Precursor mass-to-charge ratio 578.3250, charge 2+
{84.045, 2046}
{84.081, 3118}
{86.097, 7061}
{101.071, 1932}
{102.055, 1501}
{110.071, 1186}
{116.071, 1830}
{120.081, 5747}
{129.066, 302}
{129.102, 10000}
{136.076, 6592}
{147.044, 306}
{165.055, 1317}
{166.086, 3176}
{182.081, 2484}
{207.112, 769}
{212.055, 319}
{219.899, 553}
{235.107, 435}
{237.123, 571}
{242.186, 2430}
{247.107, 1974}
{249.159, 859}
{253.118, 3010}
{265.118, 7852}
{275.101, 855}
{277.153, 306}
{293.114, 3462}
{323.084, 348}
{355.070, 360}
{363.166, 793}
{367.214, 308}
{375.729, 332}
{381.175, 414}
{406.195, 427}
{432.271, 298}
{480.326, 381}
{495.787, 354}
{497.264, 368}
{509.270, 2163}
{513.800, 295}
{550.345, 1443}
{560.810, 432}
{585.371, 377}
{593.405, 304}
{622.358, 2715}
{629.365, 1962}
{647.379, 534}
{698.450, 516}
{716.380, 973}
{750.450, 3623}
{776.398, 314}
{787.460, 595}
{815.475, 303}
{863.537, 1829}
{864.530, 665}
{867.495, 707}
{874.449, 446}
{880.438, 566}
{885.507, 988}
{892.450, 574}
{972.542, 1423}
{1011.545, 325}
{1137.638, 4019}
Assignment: EYLKIKQSF (99%)
Modifications: none
Monoisotopic mass: 1154.6336 Da
Bond coverage: 8 of 8
Protein: E3 ubiquitin-protein ligase RNF180 (RNF180, Q86T96)
Labelled peaks: 84.045: Imm-E-H2O | 84.081: Imm-K-NH3 | 86.097: Imm-L/I | 101.071: Imm-Q | 102.055: a1 | 120.081: Imm-F | 136.076: Imm-Y | 166.086: y1 | 235.107: y2-H2O | 242.186: internal LK | 249.159: internal YL-CO | 253.118: y2 | 265.118: a2 | 275.101: b2-H2O | 277.153: internal YL | 293.114: b2 | 363.166: y3-H2O | 367.214: y6-NH3^2 | 375.729: y6^2 | 381.175: y3 | 406.195: b3 | 432.271: y7^2 | 495.787: b8^2 | 509.270: y4 | 513.800: y8^2 | 622.358: y5 | 629.365: b5-H2O | 647.379: b5 | 750.450: y6 | 863.537: y7 | 885.507: b7-H2O | 972.542: b8-H2O

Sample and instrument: The sample material stems from Homo sapiens. Conditions of this sample: extract: MHC class I immunoprecipitated peptides. The samples were not digested with a protease. Spectra from orbitrap.